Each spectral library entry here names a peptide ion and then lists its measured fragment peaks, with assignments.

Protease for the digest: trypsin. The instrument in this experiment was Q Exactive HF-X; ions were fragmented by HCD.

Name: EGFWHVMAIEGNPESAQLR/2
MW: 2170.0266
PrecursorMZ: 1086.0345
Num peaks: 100
110.0730 150 imm(H)
119.6659 24
119.7217 24
120.0828 58 imm(F)
120.6665 70
120.7222 68
122.2789 24
129.1040 29
136.0774 29
147.1142 36
157.2964 45
159.0938 118 imm(W)
175.1213 136 y1
187.0740 29 b2
209.1427 48 internal HV-CO
237.1380 106 internal HV
270.1128 31
288.2078 44 y2
300.9273 57
315.1714 43
324.1485 70 internal WH
334.1434 102 b3
368.1810 31 internal HVM
389.2263 48
405.1818 27
416.2672 66 y3
423.2192 55 internal WHV
426.1822 36
439.2191 43 internal HVMA
476.2531 98
487.3058 58 y4
492.2281 37 a4
520.2250 50 b4
528.2317 36
548.2047 73
552.3016 35
574.3395 157 y5
589.3377 29
611.2799 102
612.2686 57
627.3080 39
629.2914 254 b11^2
631.2526 25
639.2760 200 b5-H2O
657.2864 568 b5
676.3721 136
710.3505 35
711.3406 34
728.3605 221 a6
738.3475 170 b6-H2O
756.3559 828 b6
778.2872 35
783.4045 35 y7-NH3
800.4371 392 y7
820.3562 37
826.4260 336 y15^2
832.4647 112
859.3937 62
869.3882 82 b7-H2O
887.3978 291 b7
914.4795 92 y8
919.4531 137
919.9659 75
930.4398 37 a8
940.4229 95 b8-H2O
941.4377 29
943.4934 30
958.4359 334 b8
960.5218 41
971.5023 483 y9
992.9985 27 y17^2
1011.9750 45
1012.4821 65
1021.5109 48 y18^2
1032.5157 54
1033.5040 33
1034.9855 33
1043.5217 42 a9
1053.5095 56 b9-H2O
1068.5164 66
1071.5234 230 b9
1077.0294 636 p-H2O^2
1082.5325 25 y10-H2O
1100.5468 568 y10
1119.5304 37
1146.5902 169
1182.5604 30 b10-H2O
1200.5668 147 b10
1213.6324 400 y11
1232.6305 117
1245.6539 54
1257.6001 32
1284.6714 524 y12
1301.7545 43
1316.7563 42
1353.6240 46 b12-H2O
1371.6307 99 b12
1415.7117 999 y13
1514.7831 432 y14
1651.8387 103 y15
Posterior probability: 99%

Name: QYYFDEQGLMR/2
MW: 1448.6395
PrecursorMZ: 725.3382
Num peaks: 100
101.0727 51 a1
119.0509 23
120.0826 268 imm(F)
129.1040 44
136.0775 999 imm(Y)
147.1147 52
159.1144 34
174.0894 38
175.1214 161 y1
187.1102 34
193.0995 32
200.1057 22
201.1258 26
202.0854 62
219.1157 219
221.0943 53
231.0634 28
243.1120 21
246.0951 29
246.1271 145
247.1107 188
248.1635 35
263.1064 28 internal FD
264.1375 312 a2
267.1194 242
269.1171 25
274.1222 173 b2-H2O
275.1013 27
276.1377 51
283.1473 69 internal YF-CO
292.1328 127 b2
295.1148 85
300.9476 22
306.1638 96 y2
309.1850 298
311.1433 21 internal YF
316.1525 31
336.1237 58
344.1510 23
361.2020 49
392.1477 20 internal FDE
409.1568 29
410.1743 49
412.2333 21
413.1718 56
419.2503 20 y3
426.1709 39 internal YFD
437.1873 59 b3-H2O
438.1716 102 b3-NH3
444.2865 34
455.1983 69 b3
476.2718 133 y4
476.7492 30
477.2540 50
526.2542 26
544.2713 30
568.7835 22
571.3425 193
576.3271 23
584.2508 21
587.3065 24 y5-NH3
604.3319 131 y5
639.3575 65
685.3868 159
699.2863 57 b5-H2O
707.3228 31
715.3652 25 y6-H2O
716.3319 410 p-H2O^2
717.3217 40
733.3754 238 y6
736.4196 31
784.4553 83
793.4423 122
804.4568 20
831.3835 29 y7-NH3
848.4038 353 y7
856.4398 23
875.4911 23
899.4869 94
906.5267 73
952.4904 85
953.4935 167
979.4869 26
995.4741 342 y8
1000.5324 63
1039.5223 37
1040.5238 62
1057.5531 46
1060.5509 21
1106.6365 28
1114.5804 74
1136.5590 20
1137.5503 25
1153.5653 27
1154.5703 110
1158.5393 386 y9
1229.6005 35
1286.6311 52
1321.6016 26 y10
1322.6036 28 y10 13C
Posterior probability: 99%

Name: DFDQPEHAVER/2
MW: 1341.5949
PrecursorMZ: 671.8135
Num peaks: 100
101.0725 102 imm(Q)
102.0568 20 imm(E)
110.0728 31 imm(H)
112.0885 21 imm(R-NH3)
120.0824 66 imm(F)
129.1040 32
130.0878 17
133.0625 52
136.0775 57
138.0565 47
143.1200 29 internal AV-CO
147.1147 31
158.0949 24 y1-NH3
171.1150 53 internal AV
171.1512 24
175.1212 276 y1
185.1673 19
187.1101 23
187.1460 22
197.1304 23
199.1111 20 internal PE-CO
212.1059 49
214.1575 32
215.1413 21
216.1008 29 internal DQ-CO
217.2761 28
225.1261 18
227.0694 21
227.1061 37 internal PE
231.0992 19
235.1107 472 a2
242.1531 27
244.0963 104 internal DQ
246.1590 78
249.1623 58
258.1488 23
263.1060 328 b2
265.1204 17
270.1850 35
275.1736 23
277.1582 24
293.1183 41
300.9417 50
303.1831 46
304.1654 69 y2
306.1750 22
318.1525 19
328.1555 18
332.1484 60
343.2039 20
354.1801 105
360.1592 32
378.1340 235 b3
391.1656 22 internal FDQ
395.1623 163
401.1519 18
403.2362 68 y3
406.1451 17
416.4760 25
419.1641 23
419.2199 258 y7^2
442.2745 20
443.2863 19
456.2499 33
474.2614 399
474.7374 372 y8-NH3^2
483.2475 31 y8^2
506.1961 49 b4
523.2440 68
534.7812 18
540.7635 107 y9^2
566.7794 84
605.7891 22 y10-NH3^2
611.3342 150 y5
614.2946 97 y10^2
619.2936 38
654.2847 63
662.3364 21
662.7988 70
663.3090 130
674.3124 34
695.3312 20
740.3764 72 y6
774.3864 21
820.3943 28
837.4310 999 y7
844.4647 22
869.3517 23 b7
886.4022 21
936.3982 28
938.4416 23
940.3969 25 b8
948.4667 35 y8-NH3
957.4489 18
965.4835 62 y8
973.4564 54
1051.5262 18
1065.4443 31
1080.5219 105 y9
1102.5433 39
Posterior probability: 99%